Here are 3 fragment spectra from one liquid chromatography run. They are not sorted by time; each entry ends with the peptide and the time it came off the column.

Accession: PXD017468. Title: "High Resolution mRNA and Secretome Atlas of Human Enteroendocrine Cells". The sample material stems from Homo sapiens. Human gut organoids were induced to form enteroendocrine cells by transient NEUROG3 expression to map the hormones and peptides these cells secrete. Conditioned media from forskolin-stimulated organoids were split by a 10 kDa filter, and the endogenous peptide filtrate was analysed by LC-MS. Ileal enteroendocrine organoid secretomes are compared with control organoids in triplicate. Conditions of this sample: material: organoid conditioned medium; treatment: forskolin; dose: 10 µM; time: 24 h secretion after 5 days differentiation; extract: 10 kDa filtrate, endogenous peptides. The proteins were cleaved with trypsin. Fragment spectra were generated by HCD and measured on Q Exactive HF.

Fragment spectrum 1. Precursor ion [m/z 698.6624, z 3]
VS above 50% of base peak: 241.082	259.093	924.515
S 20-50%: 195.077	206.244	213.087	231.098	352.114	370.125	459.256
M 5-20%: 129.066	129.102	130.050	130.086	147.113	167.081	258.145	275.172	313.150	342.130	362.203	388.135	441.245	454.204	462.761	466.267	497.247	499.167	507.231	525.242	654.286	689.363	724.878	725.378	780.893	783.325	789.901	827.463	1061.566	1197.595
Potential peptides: {"EEEEEATNTHPPASLPSQK": 0.99}
Fragment ions: 147.113: y1 +K, 275.172: y2 +Q, 362.203: y3 +S, 459.256: y4 +P, 827.463: y8, 924.515: y9 +P, 462.761: y9++, 1061.566: y10 +H, 689.363: y13++ +TNT, 724.878: y14++ +A, 259.093: b2 +EE, 388.135: b3 +E, 129.102: y1-H2O, 130.086: y1-NH3, 258.145: y2-NH3, 441.245: y4-H2O, 780.893: y15-NH3++, 241.082: b2-H2O, 370.125: b3-H2O, 499.167: b4-H2O, 231.098: a2, 313.150: PSQ internal, 454.204: TNTH internal, 466.267: PPASL internal, 725.378: y14++ isotope
Eluted at 22.8 min

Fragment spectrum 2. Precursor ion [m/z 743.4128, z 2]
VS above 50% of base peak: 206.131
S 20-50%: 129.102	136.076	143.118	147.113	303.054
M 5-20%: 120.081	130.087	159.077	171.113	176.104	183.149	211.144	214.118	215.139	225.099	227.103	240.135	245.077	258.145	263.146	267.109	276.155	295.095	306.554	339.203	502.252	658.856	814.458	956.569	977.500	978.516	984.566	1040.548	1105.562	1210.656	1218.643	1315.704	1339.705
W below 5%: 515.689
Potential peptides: {"GLPLQVRGYPEEK": 0.99}
Fragment ions: 147.113: y1 +K, 276.155: y2 +E, 502.252: y4 +PE, 977.500: y8, 1105.562: y9 +Q, 1218.643: y10 +L, 1315.704: y11 +P, 171.113: b2 +GL, 984.566: b9, 1210.656: b11 +PE, 1339.705: b12 +E, 129.102: y1-H2O, 130.087: y1-NH3, 258.145: y2-H2O, 143.118: a2, 956.569: a9, 339.203: PLQ internal, 136.076: imm Y
Eluted at 36.8 min

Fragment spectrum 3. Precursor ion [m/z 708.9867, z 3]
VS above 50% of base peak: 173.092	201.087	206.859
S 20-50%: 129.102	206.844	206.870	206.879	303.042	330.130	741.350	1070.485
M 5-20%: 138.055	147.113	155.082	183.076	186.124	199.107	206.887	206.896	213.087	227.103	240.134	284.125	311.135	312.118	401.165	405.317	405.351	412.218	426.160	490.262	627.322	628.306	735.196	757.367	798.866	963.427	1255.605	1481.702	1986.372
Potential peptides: {"AEEAQDPEGKGEQEHSQQK": 0.99}
Fragment ions: 147.113: y1 +K, 490.262: y4 +SQQ, 627.322: y5 +H, 1070.485: y9, 1255.605: y11 +GK, 628.306: y11++, 1481.702: y13 +PE, 741.350: y13++, 798.866: y14++ +D, 201.087: b2 +AE, 330.130: b3 +E, 401.165: b4 +A, 129.102: y1-H2O, 183.076: b2-H2O, 312.118: b3-H2O, 173.092: a2, 186.124: GK internal, 199.107: PE-CO internal, 213.087: DP internal, 227.103: PE internal, 284.125: PEG internal, 412.218: PEGK internal
Eluted at 15.5 min